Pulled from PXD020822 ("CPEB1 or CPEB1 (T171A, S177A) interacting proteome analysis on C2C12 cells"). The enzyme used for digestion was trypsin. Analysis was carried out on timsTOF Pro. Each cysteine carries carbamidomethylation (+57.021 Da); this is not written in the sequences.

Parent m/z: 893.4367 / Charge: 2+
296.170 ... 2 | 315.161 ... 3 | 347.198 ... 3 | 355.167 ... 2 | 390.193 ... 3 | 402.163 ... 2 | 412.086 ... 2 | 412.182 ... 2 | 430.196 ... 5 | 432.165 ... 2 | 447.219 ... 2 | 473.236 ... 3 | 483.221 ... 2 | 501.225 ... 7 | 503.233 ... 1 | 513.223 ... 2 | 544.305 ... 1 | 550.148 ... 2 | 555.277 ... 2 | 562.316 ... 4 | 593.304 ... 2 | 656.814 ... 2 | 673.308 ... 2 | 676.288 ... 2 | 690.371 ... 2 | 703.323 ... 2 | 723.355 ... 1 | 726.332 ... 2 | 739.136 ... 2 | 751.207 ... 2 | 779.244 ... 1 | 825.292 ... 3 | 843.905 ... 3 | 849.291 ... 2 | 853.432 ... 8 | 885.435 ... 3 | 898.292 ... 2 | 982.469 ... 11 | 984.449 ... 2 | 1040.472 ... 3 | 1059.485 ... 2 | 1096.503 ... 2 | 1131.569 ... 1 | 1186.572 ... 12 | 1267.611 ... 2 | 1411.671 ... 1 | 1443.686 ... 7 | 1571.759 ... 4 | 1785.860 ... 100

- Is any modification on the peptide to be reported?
  No reportable modification.

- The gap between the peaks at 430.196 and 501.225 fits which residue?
  They sit 71.029 apart, and that matches alanine (A) (residue mass 71.037).

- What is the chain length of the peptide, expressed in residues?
  It has 16 residues.

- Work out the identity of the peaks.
  a3 315.161, b4-18 412.182, b4 430.196, b5-18 483.221, b5 501.225, y5-18 544.305, y5 562.316, y6 690.371, y15(2+) 843.905, y7 853.432, y8 982.469, b10 1096.503, y10 1186.572, y11-18 1267.611, y13 1443.686, y14 1571.759, p 1785.860

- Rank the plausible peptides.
  VDQSAVGFEYQGKTEK (99%)

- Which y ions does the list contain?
  y5, y6, y7, y8, y10, y13, y14 and y15.

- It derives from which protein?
  Src substrate cortactin (Cttn, Q60598), residues 132 to 147.

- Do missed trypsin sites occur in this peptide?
  The enzyme failed to cut after K13, giving a count of 1.

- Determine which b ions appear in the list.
  b4, b5 and b10.